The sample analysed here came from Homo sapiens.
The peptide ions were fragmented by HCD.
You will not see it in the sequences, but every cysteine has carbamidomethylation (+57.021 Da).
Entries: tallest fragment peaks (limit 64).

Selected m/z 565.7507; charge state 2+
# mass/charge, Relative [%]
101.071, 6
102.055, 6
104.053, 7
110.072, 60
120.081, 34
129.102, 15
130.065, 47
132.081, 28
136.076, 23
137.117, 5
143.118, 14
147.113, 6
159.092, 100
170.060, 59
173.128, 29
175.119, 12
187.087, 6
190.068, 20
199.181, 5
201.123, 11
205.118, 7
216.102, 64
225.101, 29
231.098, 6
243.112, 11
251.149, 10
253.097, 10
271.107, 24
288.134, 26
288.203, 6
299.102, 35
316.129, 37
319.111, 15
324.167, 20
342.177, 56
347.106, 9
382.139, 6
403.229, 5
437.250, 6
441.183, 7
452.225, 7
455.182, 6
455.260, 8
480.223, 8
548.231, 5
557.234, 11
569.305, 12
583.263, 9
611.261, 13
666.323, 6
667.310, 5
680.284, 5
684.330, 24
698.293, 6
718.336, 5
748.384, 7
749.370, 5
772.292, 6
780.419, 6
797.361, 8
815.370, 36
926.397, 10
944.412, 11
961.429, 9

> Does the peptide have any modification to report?
Yes, list deamidation on N4.

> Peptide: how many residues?
A total of 9 residues.

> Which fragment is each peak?
205.12 y2+
342.18 y3+
455.26 y4+
569.31 y5+
684.33 y6+
815.37 y7+
944.41 y8+
316.13 b2+
324.17 y3-H2O+
437.25 y4-H2O+
666.32 y6-H2O+
667.31 y6-NH3+
797.36 y7-H2O+
772.29 b6-NH3+
455.18 b7-NH3++
288.13 a2+
557.23 prec-NH3++
251.15 internal IH
452.23 internal NIHS
480.22 internal N(deam)NIH
102.06 imm(E)
104.05 imm(M)
110.07 imm(H)
159.09 imm(W)

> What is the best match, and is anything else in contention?
1) WEMN(deam)NIHSV | 95%
2) WEMNN(deam)IHSV | 5%

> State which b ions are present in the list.
b2.